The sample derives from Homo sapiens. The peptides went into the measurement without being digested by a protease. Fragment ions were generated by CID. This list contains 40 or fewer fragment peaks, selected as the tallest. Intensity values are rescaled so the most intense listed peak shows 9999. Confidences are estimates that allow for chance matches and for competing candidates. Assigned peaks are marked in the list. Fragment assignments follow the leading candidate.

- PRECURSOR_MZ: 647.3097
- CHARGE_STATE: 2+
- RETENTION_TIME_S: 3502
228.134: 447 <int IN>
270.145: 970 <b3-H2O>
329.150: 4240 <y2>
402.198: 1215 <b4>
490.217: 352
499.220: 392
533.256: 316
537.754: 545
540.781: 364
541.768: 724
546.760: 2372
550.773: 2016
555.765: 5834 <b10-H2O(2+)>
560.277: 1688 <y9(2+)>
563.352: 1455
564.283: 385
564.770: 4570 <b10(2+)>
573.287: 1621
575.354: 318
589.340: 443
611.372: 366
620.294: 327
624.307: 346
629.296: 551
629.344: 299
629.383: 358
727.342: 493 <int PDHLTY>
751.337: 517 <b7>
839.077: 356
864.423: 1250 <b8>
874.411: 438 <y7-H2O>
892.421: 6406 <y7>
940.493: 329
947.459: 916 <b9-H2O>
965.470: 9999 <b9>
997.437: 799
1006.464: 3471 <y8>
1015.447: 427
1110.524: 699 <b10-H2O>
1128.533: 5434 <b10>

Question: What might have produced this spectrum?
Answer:
1. SSINPDHLTYF [0.99]

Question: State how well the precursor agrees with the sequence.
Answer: Calculation gives m/z 647.3091, hence an error of +0.9 ppm.